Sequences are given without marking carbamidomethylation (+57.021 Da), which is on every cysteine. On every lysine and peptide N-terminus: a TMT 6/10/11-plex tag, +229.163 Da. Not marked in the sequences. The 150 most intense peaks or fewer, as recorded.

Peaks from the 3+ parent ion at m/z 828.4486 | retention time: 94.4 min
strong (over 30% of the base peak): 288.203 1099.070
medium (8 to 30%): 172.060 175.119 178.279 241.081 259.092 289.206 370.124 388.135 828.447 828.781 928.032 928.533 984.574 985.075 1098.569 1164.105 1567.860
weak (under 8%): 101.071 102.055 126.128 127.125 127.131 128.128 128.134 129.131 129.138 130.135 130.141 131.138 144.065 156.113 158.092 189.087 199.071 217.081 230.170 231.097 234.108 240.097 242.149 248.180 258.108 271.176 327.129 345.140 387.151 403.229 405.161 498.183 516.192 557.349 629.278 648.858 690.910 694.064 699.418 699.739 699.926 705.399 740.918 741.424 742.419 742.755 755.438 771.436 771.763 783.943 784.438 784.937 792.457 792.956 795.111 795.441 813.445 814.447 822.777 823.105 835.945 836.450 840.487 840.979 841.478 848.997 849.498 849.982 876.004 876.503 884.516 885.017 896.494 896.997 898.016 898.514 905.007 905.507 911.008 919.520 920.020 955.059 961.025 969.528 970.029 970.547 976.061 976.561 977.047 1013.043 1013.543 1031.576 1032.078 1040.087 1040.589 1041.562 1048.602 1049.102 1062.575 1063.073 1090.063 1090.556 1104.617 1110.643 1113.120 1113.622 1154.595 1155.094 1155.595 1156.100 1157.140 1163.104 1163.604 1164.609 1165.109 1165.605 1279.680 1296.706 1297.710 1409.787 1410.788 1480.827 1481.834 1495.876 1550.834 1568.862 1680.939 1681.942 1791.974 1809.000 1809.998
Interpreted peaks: no assignments
Plausible peptides: unassigned
Neutral mass: 2482.324 Da

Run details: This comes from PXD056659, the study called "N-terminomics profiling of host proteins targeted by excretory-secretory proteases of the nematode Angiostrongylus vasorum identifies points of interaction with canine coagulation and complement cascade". Organisms in this study: Canis lupus familiaris and Angiostrongylus vasorum. The sample: material: serum; health: healthy; tmt channels: Angiostrongylus vasorum ESP-treated and PBS control, 5 dogs each; extract: post-polymer N-terminal peptides (TAILS). The protease here was trypsin. Peptides were fragmented with HCD and the spectra were recorded on Orbitrap Fusion Lumos.